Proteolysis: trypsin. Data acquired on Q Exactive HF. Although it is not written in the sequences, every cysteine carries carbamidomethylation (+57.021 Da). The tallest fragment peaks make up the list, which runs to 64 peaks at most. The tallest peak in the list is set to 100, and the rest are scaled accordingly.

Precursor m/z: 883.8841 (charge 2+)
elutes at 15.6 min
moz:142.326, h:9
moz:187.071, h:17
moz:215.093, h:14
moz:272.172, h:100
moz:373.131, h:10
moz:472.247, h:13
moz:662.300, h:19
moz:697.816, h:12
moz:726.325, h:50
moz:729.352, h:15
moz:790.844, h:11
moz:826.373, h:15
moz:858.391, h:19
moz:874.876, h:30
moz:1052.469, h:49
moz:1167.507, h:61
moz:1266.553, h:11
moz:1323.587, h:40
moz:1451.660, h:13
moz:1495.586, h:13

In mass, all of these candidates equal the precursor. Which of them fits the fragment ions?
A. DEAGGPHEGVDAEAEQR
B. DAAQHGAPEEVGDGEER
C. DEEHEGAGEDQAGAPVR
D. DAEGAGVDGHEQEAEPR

The answer is DAEGAGVDGHEQEAEPR, option D. Tally of matched b and y ions: 5 for A, 3 for B, 1 for C and 17 for D.

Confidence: 0.99
Assignments: 272.172 = y2, 472.247 = y4, 729.352 = y6, 858.391 = y7, 1052.469 = y9, 1167.507 = y10, 1266.553 = y11, 1323.587 = y12, 662.300 = y12^2, 697.816 = y13^2, 1451.660 = y14, 726.325 = y14^2, 790.844 = y15^2, 826.373 = y16^2, 187.071 = b2, 373.131 = b4, 1495.586 = b15, 874.876 = prec-H2O^2